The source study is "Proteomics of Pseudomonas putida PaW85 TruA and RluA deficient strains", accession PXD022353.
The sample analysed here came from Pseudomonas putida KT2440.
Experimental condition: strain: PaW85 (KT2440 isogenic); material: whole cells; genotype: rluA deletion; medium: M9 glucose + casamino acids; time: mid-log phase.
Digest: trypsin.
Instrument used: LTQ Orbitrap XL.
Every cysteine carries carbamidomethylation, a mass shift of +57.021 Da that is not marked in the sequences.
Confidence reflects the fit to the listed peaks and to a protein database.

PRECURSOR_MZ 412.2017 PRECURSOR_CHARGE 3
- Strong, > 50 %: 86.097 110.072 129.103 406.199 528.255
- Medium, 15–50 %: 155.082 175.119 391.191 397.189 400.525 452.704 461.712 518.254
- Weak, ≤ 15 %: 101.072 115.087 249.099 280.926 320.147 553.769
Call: QALEHQHSER [almost certain, 99%]
Modified residues: none
Chemical formula: C50H79N19O18
Monoisotopic mass: 1233.5850 Da
Precursor error: -1.4 ppm
Matched intensity: 76%
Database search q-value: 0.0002
Protein's organism: Pseudomonas putida
Fragment annotation:
- 86.097: Imm-L/I
- 101.072: a1
- 110.072: Imm-H
- 175.119: y1
- 320.147: y5-NH3(2+)
- 391.191: y3
- 397.189: y6(2+)
- 406.199: parent-H2O(3+)
- 452.704: y7-H2O(2+)
- 461.712: y7(2+)
- 518.254: y8(2+)
- 528.255: y4
- 553.769: y9(2+)